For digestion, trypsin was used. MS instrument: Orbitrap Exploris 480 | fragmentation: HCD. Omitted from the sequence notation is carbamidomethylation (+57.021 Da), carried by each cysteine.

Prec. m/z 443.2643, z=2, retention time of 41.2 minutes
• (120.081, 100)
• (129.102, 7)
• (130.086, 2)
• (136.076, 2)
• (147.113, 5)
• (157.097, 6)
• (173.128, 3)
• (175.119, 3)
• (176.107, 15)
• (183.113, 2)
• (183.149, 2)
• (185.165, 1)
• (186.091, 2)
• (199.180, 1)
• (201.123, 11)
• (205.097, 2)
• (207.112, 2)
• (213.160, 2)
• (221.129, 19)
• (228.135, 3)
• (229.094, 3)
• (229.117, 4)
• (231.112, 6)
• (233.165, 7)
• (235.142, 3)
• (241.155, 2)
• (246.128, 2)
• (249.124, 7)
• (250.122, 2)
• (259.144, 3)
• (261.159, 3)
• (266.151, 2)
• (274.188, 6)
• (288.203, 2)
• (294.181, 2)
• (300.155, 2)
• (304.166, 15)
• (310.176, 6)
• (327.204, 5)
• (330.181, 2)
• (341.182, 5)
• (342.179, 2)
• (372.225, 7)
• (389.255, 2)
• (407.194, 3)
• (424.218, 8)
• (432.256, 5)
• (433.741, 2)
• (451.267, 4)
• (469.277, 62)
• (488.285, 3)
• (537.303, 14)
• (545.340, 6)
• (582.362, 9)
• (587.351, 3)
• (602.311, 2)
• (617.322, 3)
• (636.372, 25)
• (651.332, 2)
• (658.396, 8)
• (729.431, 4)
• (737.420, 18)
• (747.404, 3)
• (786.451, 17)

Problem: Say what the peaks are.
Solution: 147.11: y(1) +K | 372.23: y(4) +PAG | 469.28: y(5) +P | 235.14: y(5)^2 | 582.36: y(6) +L | 729.43: y(7) +F | 786.45: y(8) +G | 157.10: b(2) +VG | 304.17: b(3) +F | 130.09: y(1)-NH3 | 129.10: a(2) | 205.10: GF internal | 233.17: FL-CO internal | 261.16: FL internal | 266.15: PPA internal | 120.08: F immonium

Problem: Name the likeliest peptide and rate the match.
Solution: VGFLPPAGK
Conf.: confident, 99%
Probably co-isolated: FTVLNYK [z=2] - 249.12: b(2) | 310.18: y(2) | 424.22: y(3) | 537.30: y(4) | 636.37: y(5) | 737.42: y(6)